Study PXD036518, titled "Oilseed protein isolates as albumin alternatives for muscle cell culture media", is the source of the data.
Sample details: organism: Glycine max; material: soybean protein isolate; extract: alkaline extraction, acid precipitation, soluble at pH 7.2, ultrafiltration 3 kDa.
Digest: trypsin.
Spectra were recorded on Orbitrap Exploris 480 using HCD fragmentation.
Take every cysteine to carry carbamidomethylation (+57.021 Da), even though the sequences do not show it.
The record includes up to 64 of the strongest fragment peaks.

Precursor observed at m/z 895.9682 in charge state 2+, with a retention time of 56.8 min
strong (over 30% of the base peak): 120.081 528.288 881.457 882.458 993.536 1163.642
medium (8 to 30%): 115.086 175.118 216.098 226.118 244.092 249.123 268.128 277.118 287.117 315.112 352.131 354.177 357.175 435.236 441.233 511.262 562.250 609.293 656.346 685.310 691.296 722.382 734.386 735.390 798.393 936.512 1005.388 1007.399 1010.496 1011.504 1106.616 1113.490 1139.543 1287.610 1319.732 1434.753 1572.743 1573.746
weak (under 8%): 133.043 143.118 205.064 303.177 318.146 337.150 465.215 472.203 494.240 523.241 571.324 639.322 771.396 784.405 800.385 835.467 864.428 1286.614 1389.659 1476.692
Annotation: 175.118 y1, 216.098 a2, 244.092 b2, 357.175 b3, 435.236 y3, 472.203 b4, 609.293 y5, 685.310 b6, 722.382 y6, 798.393 b7, 800.385 b15-NH3++, 835.467 y7, 936.512 y8, 993.536 y9, 1106.616 y10, 1163.642 y11, 1319.732 y12, 1434.753 y13
Best candidate: NELDK[+27.9949]GIGTIISSPYR, probability 90%
Modifications: formylation on K5
Chemical formula: C78H127N21O27
Theoretical neutral mass: 1789.9210 Da
Precursor mass error: +0.5 ppm
Share of listed intensity explained: 27%
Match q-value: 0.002
Order taken from the database: N1-E2, P14-Y15